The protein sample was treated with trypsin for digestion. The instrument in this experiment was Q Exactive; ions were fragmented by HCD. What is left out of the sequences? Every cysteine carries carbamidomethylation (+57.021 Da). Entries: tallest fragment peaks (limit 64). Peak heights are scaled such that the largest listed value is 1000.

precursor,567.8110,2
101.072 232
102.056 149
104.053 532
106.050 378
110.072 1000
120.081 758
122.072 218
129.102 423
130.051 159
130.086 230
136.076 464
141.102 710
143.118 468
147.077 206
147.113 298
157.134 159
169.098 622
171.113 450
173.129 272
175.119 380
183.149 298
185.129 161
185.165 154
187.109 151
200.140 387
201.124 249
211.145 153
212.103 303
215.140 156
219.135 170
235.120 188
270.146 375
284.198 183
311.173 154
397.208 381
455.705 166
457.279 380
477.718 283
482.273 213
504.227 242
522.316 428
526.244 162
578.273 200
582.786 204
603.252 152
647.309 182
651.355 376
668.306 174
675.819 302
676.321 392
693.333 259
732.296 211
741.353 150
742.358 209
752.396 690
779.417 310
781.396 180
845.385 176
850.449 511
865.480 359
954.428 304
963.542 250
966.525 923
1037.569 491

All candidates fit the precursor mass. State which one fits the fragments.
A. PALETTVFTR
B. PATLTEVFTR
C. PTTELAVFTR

Candidate B, PATLTEVFTR.

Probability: 0.99
Fragment assignments: 966.525: y8 | 120.081: imm. F | 141.102: a2 | 752.396: y6 | 169.098: b2 | 1037.569: y9 | 175.119: y1 | 270.146: b3 | 865.480: y7 | 102.056: imm. E